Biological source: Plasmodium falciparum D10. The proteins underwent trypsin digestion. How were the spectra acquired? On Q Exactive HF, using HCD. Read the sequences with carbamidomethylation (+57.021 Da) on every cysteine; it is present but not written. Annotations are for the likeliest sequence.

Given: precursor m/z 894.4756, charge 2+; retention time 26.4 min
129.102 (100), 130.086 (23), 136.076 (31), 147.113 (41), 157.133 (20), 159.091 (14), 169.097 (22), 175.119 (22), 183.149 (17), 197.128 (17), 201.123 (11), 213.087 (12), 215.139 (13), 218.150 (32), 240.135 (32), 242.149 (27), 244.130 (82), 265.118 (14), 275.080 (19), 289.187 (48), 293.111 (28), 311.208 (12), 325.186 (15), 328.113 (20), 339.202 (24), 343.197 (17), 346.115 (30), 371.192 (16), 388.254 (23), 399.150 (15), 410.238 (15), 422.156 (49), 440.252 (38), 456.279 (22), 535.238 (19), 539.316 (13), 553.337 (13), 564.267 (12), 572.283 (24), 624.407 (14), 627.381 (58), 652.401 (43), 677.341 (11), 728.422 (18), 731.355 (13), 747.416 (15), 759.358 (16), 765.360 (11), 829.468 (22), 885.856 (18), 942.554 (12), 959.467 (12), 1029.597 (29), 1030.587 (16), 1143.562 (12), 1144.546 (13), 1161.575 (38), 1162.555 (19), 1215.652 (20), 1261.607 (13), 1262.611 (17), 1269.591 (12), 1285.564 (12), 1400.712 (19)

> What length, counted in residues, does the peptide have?
Residues: 18.

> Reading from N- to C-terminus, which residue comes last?
Lysine (K)

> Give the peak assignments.
147.113 → y1 +K
218.150 → y2 +A
289.187 → y3 +A
388.254 → y4 +V
627.381 → y7 +PAA
728.422 → y8 +T
829.468 → y9 +T
942.554 → y10 +L
1029.597 → y11 +S
1215.652 → y12 +W
759.358 → b7
959.467 → b9 +SL
1161.575 → b11 +TT
1400.712 → b14 +PAA
129.102 → y1-H2O
130.086 → y1-NH3
201.123 → y2-NH3
1143.562 → b11-H2O
1144.546 → b11-NH3
572.283 → b11-H2O²⁺
240.135 → int(PAA)
242.149 → int(AAV)
275.080 → int(CGG)
339.202 → int(PAAV)
346.115 → int(CGGA)
371.192 → int(TTPA)
410.238 → int(PAAVA)
159.091 → imm W

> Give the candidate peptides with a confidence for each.
KVCGGAWSLTTPAAVAAK
Confidence in the match: very high, 99%
Next best: none

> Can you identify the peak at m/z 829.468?
The ion y9 accounts for m/z 829.468: the last 9 residues (TTPAAVAAK), charge 1+.

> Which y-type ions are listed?
y1, y2, y3, y4, y7, y8, y9, y10, y11 and y12.

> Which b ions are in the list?
b7, b9, b11 and b14.